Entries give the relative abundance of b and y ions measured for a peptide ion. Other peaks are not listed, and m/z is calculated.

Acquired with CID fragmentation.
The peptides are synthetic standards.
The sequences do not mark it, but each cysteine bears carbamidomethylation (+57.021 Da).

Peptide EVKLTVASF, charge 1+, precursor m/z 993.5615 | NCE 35
(828.483, 1000) = b(8);
(741.451, 850) = b(7);
(670.413, 840) = b(6);
(765.451, 650) = y(7);
(470.297, 440) = b(4);
(864.519, 310) = y(8);
(571.345, 250) = b(5);
(637.356, 170) = y(6);
(357.213, 90) = b(3);
(524.271, 70) = y(5);
(324.155, 30) = y(3);
(423.224, 30) = y(4)

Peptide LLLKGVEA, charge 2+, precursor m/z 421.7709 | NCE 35
(616.366, 1000) = y(6);
(227.175, 400) = b(2);
(377.247, 250) = b(7)^2+;
(753.487, 220) = b(7);
(624.444, 110) = b(6);
(503.282, 70) = y(5);
(729.451, 50) = y(7);
(219.098, 40) = y(2);
(340.259, 40) = b(3);
(375.187, 30) = y(4);
(312.726, 20) = b(6)^2+;
(365.229, 20) = y(7)^2+;
(468.354, 20) = b(4);
(308.687, 10) = y(6)^2+

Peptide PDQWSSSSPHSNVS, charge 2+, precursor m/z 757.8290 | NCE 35
(705.308, 1000) = b(13)^2+;
(640.305, 900) = y(6);
(988.433, 780) = y(10);
(655.773, 600) = b(12)^2+;
(901.401, 490) = y(9);
(727.337, 410) = y(7);
(341.146, 360) = b(3);
(1174.512, 300) = y(11);
(527.225, 280) = b(4);
(555.236, 280) = b(10)^2+;
(814.369, 260) = y(8);
(614.257, 210) = b(5);
(701.289, 210) = b(6);
(1109.465, 200) = b(10);
(875.353, 180) = b(8);
(543.252, 170) = y(5);
(709.303, 130) = y(13)^2+;
(651.789, 110) = y(12)^2+;
(788.321, 90) = b(7);
(1196.497, 80) = b(11);
(598.752, 60) = b(11)^2+;
(1302.571, 50) = y(12);
(587.760, 40) = y(11)^2+;
(972.406, 40) = b(9);
(406.193, 30) = y(4);
(1417.598, 30) = y(13);
(407.688, 20) = y(8)^2+;
(494.720, 20) = y(10)^2+;
(1310.540, 10) = b(12)